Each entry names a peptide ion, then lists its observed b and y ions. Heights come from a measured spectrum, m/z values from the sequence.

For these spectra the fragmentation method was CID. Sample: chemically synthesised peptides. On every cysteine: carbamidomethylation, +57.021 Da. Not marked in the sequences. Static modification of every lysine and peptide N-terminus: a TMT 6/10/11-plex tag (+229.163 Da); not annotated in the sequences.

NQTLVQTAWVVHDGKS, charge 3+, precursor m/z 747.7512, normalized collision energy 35
BEGIN PEAKS
344.213 | 5 [b1]
386.711 | 41 [y5^2]
436.245 | 22 [y6^2]
463.308 | 5 [y2]
472.272 | 7 [b2]
485.780 | 11 [y7^2]
520.329 | 70 [y3]
573.319 | 11 [b3]
578.819 | 15 [y8^2]
614.338 | 14 [y9^2]
635.356 | 88 [y4]
664.862 | 14 [y10^2]
686.403 | 51 [b4]
728.891 | 45 [y11^2]
772.415 | 100 [y5]
778.425 | 7 [y12^2]
785.472 | 44 [b5]
803.949 | 26 [b12^2]
834.967 | 4 [y13^2]
861.462 | 52 [b13^2]
871.484 | 75 [y6]
885.491 | 7 [y14^2]
889.973 | 4 [b14^2]
913.530 | 22 [b6]
949.520 | 4 [y15^2]
970.552 | 29 [y7]
1014.578 | 11 [b7]
1068.602 | 5 [b15^2]
1085.615 | 59 [b8]
1156.631 | 12 [y8]
1227.668 | 4 [y9]
1271.695 | 10 [b9]
1328.716 | 3 [y10]
1370.763 | 12 [b10]
1469.831 | 18 [b11]
END PEAKS

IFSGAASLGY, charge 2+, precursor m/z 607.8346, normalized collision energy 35
BEGIN PEAKS
239.103 | 30 [y2]
343.254 | 30 [b1]
352.187 | 40 [y3]
439.219 | 50 [y4]
490.323 | 30 [b2]
510.256 | 20 [y5]
577.355 | 20 [b3]
705.413 | 30 [b5]
725.346 | 10 [y8]
776.450 | 70 [b6]
863.482 | 100 [b7]
872.415 | 10 [y9]
976.567 | 70 [b8]
1033.588 | 40 [b9]
END PEAKS

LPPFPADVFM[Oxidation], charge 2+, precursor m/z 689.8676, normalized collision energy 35
BEGIN PEAKS
313.122 | 58 [y2]
343.254 | 76 [b1]
412.190 | 7 [y3]
440.307 | 2 [b2]
527.217 | 10 [y4]
537.360 | 3 [b3]
598.254 | 3 [y5]
684.428 | 16 [b4]
695.307 | 6 [y6]
781.481 | 1 [b5]
842.375 | 3 [y7]
852.518 | 11 [b6]
967.545 | 13 [b7]
1036.481 | 92 [y9]
1066.613 | 100 [b8]
1213.682 | 23 [b9]
END PEAKS